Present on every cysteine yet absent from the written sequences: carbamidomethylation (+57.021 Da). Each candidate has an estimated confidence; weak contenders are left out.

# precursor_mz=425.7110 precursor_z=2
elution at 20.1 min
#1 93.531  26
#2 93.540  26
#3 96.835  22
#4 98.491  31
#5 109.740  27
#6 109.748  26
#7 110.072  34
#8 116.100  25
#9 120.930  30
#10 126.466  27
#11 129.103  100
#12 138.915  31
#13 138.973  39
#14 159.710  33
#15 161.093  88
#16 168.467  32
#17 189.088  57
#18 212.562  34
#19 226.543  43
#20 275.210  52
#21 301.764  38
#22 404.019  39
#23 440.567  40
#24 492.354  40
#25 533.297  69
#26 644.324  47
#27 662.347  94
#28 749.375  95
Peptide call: TSEEEKK, good
Modified residues: none | Precursor error: -0.6 ppm | Intensity explained: 48% | Backbone bonds with an ion: 4 of 6 | Neutral mass: 849.407 Da
Assigned peaks:
m/z 275.210: y2
m/z 533.297: y4
m/z 662.347: y5
m/z 749.375: y6
m/z 189.088: b2
m/z 129.103: y1-H2O
m/z 644.324: y5-H2O
m/z 161.093: a2

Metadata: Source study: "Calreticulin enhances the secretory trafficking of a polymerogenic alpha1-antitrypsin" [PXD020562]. The biological source of the sample is Homo sapiens. Sample conditions: strain: Huh7.5; material: hepatoma cells; treatment: transfected with eYFP-ATZ; extract: GFP-Trap pull-down of eYFP-ATZ. The proteins underwent trypsin digestion. Fragmentation used: HCD.